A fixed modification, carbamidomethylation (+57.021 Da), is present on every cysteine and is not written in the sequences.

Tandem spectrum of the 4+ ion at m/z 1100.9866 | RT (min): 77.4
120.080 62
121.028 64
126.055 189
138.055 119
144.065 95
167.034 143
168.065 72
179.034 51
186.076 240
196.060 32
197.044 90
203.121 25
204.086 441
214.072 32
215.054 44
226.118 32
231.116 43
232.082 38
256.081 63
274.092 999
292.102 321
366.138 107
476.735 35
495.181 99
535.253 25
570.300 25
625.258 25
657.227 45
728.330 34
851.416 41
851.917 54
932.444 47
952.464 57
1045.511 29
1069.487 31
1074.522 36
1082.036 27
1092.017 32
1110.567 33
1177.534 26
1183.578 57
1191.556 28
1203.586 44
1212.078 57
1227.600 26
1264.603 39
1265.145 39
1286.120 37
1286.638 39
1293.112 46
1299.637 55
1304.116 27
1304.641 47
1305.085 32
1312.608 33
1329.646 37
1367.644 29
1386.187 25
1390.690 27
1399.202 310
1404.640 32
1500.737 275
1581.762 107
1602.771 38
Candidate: no peptide assigned

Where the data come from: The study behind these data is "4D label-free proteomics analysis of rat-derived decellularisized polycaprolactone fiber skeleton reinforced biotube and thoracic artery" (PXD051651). Sample origin: Rattus norvegicus. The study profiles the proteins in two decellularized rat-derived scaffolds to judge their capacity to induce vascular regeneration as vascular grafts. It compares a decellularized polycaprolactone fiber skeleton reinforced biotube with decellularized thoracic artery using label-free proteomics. The sample: material: decellularized polycaprolactone fiber reinforced biotube. Peptides were generated by digestion with trypsin. Acquired on Orbitrap Fusion with HCD.